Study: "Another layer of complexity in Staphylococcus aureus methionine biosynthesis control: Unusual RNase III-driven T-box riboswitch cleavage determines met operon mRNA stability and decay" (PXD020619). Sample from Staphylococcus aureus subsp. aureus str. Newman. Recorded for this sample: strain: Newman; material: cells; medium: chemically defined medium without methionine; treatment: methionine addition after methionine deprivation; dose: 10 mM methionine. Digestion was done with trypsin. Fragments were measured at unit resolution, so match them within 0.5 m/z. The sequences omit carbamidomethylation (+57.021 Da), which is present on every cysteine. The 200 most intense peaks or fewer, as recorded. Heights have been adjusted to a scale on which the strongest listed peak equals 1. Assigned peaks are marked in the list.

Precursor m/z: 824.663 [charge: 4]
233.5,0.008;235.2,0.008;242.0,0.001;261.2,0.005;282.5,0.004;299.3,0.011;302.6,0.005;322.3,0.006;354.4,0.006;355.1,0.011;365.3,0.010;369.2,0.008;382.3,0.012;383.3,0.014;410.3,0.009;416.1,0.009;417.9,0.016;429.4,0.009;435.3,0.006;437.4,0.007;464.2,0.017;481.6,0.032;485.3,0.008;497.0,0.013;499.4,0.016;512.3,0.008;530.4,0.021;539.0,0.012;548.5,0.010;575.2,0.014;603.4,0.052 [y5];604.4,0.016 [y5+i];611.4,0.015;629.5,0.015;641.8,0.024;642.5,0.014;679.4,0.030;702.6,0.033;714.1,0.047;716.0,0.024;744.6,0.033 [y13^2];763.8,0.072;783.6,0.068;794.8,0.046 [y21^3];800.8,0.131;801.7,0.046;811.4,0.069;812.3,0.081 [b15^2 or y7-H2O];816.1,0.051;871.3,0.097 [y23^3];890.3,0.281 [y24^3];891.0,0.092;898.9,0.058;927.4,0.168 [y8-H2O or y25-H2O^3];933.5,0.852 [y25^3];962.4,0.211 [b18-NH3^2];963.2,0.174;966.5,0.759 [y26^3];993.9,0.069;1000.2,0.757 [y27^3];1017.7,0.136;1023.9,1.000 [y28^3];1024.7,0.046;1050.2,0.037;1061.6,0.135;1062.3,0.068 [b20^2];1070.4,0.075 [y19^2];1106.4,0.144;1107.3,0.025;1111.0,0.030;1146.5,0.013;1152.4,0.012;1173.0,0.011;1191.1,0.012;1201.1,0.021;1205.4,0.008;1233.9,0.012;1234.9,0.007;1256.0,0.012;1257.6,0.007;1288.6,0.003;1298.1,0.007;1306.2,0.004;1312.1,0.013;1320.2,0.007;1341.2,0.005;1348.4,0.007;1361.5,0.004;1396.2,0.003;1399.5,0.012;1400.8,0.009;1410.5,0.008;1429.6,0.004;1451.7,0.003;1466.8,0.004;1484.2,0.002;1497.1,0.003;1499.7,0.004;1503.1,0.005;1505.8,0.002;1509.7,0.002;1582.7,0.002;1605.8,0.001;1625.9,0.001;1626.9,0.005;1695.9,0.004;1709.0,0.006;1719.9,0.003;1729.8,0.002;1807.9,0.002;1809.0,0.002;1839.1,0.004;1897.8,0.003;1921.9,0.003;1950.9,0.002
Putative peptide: LNATVEGTELEHQSLADMIANLDKVPEAMR (99%)
Elemental formula: C139H231N39O49S2; Explained intensity: 67%; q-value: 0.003; Neutral mass: 3294.623 Da